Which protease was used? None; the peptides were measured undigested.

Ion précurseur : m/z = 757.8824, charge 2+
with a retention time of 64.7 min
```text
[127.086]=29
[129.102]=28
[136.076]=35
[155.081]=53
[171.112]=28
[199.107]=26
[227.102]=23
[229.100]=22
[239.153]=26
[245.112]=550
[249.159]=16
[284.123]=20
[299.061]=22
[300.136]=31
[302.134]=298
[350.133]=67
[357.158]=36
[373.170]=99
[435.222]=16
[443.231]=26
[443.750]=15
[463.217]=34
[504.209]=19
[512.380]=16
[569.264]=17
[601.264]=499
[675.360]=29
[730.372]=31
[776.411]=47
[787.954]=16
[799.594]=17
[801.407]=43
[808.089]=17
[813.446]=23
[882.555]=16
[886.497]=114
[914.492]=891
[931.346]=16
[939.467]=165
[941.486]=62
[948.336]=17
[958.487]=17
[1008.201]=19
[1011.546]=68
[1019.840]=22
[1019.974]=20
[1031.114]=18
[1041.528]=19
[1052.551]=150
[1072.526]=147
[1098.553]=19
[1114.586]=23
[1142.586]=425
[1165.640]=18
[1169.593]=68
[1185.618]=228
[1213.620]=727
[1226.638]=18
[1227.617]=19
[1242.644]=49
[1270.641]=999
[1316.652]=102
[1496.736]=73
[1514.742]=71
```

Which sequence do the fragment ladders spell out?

The neutral mass calculated from the precursor m/z 757.8824 and charge 2+ is 1513.750 Da.

Take water plus a proton (19.018) as the start and read the y series from the C-terminus:
y2 245.112: +226.094 = a gap, perhaps E + P
y3 302.134: +57.022 = G
y4 373.170: +71.036 = A
y5 504.209: +131.039 = M
y6 601.264: +97.055 = P
y(n) 941.486: +340.222 = a gap that this step does not resolve
y(n) 1072.526: +131.040 = M
y(n) 1185.618: +113.092 = L/I
y(n) 1316.652: +131.034 = M
Whole peptide (MH+) minus the last y ion: 198.11 = a gap, perhaps P + T

b ladder, read from the N-terminal end, beginning with a proton (1.007):
b2 199.107: +198.100 = a gap, perhaps P + T
b4 443.231: +244.124 = a gap, perhaps F + P, or L/I + M
b6 730.372: +287.141 = a gap, perhaps M + R, or T + W
b7 801.407: +71.035 = A
b8 914.492: +113.085 = L/I
b9 1011.546: +97.054 = P
b10 1142.586: +131.040 = M
b11 1213.620: +71.034 = A
b12 1270.641: +57.021 = G
Going from the last b ion to the whole peptide (MH+ minus water): 226.11 = a gap, perhaps E + P

Between the cleavages of b 730.372 and y 941.486, by the precursor mass: 156.09 = R

Result: (198.100 Da)MLMRALPMAG(226.094 Da), incomplete where a mass is shown. I and L are not distinguished.

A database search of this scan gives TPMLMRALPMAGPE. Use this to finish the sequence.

TP weighs 198.100, for the gap of 198.100.
PE weighs 226.095, for the gap of 226.094.
Whole peptide: calculated 1513.746 Da, measured 1513.750.

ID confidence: confident
Interpreted peaks: internal GP-CO = 127.086 | internal GP = 155.081 | a2 = 171.112 | b2 = 199.107 | y2-H2O = 227.102 | internal PM = 229.100 | y2 = 245.112 | y3-H2O = 284.123 | internal PMA = 300.136 | y3 = 302.134 | internal PMAG = 357.158 | y4 = 373.170 | b4 = 443.231 | y5 = 504.209 | y6 = 601.264 | b6 = 730.372 | b7 = 801.407 | a8 = 886.497 | b8 = 914.492 | y9 = 941.486 | b9 = 1011.546 | y10 = 1072.526 | a10 = 1114.586 | b10 = 1142.586 | y11 = 1185.618 | b11 = 1213.620 | a12 = 1242.644 | b12 = 1270.641 | y12 = 1316.652 | parent = 1514.742